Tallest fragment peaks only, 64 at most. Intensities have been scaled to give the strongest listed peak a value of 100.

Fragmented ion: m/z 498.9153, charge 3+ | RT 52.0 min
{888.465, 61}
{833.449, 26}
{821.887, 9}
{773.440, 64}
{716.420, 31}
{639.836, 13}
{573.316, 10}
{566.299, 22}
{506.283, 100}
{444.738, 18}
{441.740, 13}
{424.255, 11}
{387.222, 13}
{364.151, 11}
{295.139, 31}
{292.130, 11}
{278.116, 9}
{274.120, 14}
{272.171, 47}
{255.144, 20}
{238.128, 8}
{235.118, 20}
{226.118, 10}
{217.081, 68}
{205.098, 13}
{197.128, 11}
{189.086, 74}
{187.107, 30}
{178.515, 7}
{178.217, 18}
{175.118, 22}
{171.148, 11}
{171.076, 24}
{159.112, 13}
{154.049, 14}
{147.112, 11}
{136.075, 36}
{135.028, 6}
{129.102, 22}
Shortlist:
  SEFGSVDGPLPHPR: almost certain, 99%
Modifications: none | Chemical formula: C66H99N19O21 | Precursor mass error: -1.5 ppm | Share of listed intensity explained: 70% | Cleavages seen: 8 of 13 | Order taken from the database: S1-E2, G4-V6, P9-L10, P11-H12
Peak annotations: int SV-28 159.11 | y1 175.12 | int SV 187.11 | a2 189.09 | int FG 205.10 | b2 217.08 | int PH 235.12 | y2-17 255.14 | y2 272.17 | int FGS-18 274.12 | int FGS 292.13 | b3 364.15 | y7(2+) 387.22 | y8(2+) 444.74 | y4 506.28 | y11(2+) 566.30 | y12(2+) 639.84 | y6 716.42 | y7 773.44 | y8 888.47

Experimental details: The sample comes from Homo sapiens. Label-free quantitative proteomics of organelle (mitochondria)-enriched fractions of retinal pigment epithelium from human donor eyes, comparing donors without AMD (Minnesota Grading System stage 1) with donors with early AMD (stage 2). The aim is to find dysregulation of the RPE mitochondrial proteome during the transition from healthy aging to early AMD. Conditions of this sample: material: retinal pigment epithelium, organelle-enriched fraction; clinical group: early AMD (Minnesota Grading System stage 2). Protein digestion was performed with trypsin. Note that the instrument was Orbitrap Fusion Lumos.